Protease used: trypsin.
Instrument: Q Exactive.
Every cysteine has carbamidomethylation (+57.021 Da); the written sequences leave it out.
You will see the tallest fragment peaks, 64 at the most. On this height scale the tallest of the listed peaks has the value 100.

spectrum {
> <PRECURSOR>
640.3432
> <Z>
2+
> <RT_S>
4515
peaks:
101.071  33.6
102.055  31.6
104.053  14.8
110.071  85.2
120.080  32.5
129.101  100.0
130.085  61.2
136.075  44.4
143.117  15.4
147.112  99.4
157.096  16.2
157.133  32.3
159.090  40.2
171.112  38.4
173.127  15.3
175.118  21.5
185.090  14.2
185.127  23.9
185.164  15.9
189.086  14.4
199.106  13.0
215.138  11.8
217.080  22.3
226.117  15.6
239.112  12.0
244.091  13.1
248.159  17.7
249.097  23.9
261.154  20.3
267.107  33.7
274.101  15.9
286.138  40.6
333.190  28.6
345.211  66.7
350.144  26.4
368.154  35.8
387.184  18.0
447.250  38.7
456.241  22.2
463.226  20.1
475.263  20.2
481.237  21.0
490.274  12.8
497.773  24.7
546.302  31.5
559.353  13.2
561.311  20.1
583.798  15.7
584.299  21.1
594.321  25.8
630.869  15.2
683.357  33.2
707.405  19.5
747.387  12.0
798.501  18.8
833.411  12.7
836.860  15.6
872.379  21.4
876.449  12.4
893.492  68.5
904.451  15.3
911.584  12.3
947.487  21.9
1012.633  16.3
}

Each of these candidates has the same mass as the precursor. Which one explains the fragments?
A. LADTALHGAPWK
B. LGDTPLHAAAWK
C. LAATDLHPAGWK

Choice B (LGDTPLHAAAWK). The counts of b and y ions that match are 5 for A, 14 for B and 5 for C.

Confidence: 99%
Assigned peaks: {"y1 +K": 147.112, "y2 +W": 333.190, "y4 +AA": 475.263, "y5 +A": 546.302, "y6 +H": 683.357, "y8 +PL": 893.492, "y8^2": 447.250, "y9^2 +T": 497.773, "y11^2 +GD": 583.798, "b2 +LG": 171.112, "b3 +D": 286.138, "b4 +T": 387.184, "b9": 876.449, "b10 +A": 947.487, "y1-H2O": 129.101, "y1-NH3": 130.085, "a2": 143.117, "internal GDT": 274.101, "internal PLHAA": 490.274, "internal PLHAAA": 561.311, "imm(H)": 110.071, "imm(W)": 159.090, "y11^2 isotope": 584.299}